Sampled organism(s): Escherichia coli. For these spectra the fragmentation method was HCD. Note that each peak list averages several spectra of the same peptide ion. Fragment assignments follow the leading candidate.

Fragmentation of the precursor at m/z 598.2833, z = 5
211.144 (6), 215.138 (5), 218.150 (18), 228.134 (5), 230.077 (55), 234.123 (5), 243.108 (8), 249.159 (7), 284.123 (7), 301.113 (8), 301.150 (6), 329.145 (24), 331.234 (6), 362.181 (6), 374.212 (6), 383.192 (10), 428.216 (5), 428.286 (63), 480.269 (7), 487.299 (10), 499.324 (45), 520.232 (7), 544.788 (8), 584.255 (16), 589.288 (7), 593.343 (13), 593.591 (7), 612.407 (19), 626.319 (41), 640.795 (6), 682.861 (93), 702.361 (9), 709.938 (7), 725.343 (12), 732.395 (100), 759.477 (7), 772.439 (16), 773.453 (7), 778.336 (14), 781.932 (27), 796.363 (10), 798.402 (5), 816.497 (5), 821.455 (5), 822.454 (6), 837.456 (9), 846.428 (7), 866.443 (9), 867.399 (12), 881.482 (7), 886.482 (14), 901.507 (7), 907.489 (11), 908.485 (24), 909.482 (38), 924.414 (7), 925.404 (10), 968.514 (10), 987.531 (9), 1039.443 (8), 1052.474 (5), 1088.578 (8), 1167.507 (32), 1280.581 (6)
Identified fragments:
218.150 y2
331.234 y3
428.286 y4
499.324 y5
612.407 y6
772.439 y7
886.482 y8
987.531 y9
1088.578 y10
544.788 y10++
243.108 b3
796.363 b7
867.399 b8
924.414 b9
1052.474 b10
1167.507 b11
584.255 b11++
1280.581 b12
640.795 b12++
725.343 b14-NH3++
301.113 int GQD
773.453 y7 13C
Likeliest peptide: GANFDKYAGQDIVSN(deam)ASC(cam)TTNC(cam)LAPLAK
Posterior probability: 99%
Modifications: deamidation on N15, carbamidomethylation on C18 and carbamidomethylation on C22; Chemical formula: C126H199N35O45S2; Monoisotopic mass: 2986.3801 Da; Source protein: Glyceraldehyde-3-phosphate dehydrogenase A (gapA, P0A9B2); Protein positions: 133-160; Species: Escherichia coli; Residues the ladder does not order: G1-N3, F4-Y7, V13-C18, A27-K28